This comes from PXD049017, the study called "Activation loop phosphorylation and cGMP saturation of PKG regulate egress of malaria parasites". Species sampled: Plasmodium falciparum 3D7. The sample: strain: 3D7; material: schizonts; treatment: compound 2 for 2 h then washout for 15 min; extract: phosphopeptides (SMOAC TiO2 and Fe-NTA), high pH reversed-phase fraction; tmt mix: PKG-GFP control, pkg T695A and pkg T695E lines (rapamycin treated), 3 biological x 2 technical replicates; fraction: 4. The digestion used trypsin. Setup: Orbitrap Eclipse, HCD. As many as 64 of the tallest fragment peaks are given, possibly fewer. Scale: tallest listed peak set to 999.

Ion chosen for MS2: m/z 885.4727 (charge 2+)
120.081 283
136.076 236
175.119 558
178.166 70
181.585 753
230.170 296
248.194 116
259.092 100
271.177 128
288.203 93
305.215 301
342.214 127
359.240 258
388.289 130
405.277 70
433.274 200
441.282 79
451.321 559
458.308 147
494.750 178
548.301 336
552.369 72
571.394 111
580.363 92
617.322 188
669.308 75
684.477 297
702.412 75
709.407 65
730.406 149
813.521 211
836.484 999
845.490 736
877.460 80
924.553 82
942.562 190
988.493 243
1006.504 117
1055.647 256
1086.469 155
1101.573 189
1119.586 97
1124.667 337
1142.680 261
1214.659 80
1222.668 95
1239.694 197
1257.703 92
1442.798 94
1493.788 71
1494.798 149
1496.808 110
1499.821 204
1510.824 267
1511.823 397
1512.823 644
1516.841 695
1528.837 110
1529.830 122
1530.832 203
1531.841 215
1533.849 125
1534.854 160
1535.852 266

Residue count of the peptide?
It has 12 residues.

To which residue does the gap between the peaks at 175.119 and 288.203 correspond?
Observed difference: 113.084. Matching residue: leucine or isoleucine (L/I). Residue mass: 113.084.

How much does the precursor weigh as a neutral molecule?
1768.931 Da [(m/z − 1.00728) × 2].

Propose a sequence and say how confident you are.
{"[TMTpro]-QDS[Phospho]LEELIVAIR": 0.99}

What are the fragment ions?
175.119 y1, 288.203 y2, 359.240 y3, 458.308 y4, 571.394 y5, 684.477 y6, 813.521 y7, 942.562 y8, 1055.647 y9, 433.274 b1, 548.301 b2, 1086.469 b6, 271.177 y2-NH3, 342.214 y3-NH3, 441.282 y4-NH3, 924.553 y8-H2O, 1124.667 y10-H3PO4, 1239.694 y11-H3PO4, 617.322 b3-H3PO4, 730.406 b4-H3PO4, 988.493 b6-H3PO4, 1101.573 b7-H3PO4, 1214.659 b8-H3PO4, 405.277 a1, 836.484 prec-H3PO4++, 259.092 int. EE, 305.215 cleaved tag

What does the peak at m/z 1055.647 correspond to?
m/z 1055.647 is due to y9, that is, the last 9 residues (LEELIVAIR), charge 1+.

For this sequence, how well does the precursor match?
Theoretical m/z 885.4721; mass error +0.7 ppm.

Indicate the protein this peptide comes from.
DnaJ protein, putative (PF3D7_1473200, Q8IKA6), residues 384 to 395.

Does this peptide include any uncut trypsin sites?
No site was missed.